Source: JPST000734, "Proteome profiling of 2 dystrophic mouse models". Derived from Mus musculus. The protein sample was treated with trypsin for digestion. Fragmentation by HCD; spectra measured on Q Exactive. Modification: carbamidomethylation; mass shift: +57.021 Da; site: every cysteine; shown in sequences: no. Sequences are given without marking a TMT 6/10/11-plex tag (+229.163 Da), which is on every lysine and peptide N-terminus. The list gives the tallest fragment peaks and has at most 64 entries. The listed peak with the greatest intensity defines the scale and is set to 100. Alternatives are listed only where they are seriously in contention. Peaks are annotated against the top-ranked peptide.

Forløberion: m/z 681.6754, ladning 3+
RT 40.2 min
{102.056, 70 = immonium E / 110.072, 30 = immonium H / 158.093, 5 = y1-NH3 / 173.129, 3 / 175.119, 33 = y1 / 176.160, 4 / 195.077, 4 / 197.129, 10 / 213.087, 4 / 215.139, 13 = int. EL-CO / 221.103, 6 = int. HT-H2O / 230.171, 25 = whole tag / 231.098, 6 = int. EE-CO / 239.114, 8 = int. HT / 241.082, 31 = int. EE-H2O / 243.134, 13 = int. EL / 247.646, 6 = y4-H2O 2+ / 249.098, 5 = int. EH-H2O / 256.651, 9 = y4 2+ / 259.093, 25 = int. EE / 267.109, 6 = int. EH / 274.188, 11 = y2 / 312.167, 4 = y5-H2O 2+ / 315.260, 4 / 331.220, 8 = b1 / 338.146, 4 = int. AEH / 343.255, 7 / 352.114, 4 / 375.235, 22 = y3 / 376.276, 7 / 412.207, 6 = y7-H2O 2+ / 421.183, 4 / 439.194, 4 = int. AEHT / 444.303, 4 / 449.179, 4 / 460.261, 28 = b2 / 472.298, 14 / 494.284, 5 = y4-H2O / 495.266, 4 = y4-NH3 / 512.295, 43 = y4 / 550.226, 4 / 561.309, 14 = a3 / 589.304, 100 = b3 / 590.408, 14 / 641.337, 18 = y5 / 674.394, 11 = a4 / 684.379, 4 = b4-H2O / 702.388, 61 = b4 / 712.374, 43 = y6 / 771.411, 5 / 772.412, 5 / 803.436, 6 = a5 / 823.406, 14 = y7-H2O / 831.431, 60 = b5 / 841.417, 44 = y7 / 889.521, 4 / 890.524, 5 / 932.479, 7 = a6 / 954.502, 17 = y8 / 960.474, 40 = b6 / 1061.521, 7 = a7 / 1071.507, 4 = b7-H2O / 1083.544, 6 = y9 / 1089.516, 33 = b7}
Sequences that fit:
1. TEELEEEIEAEHTVR (confidence 99%)
Intensity explained: 89%
Cleavages seen: 14 of 14
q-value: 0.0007
Source protein: Myosin, heavy polypeptide 13, skeletal muscle (Myh13, B1AR69)
Organism: Mus musculus
Neutral mass: 2042.004 Da
Order taken from the database: none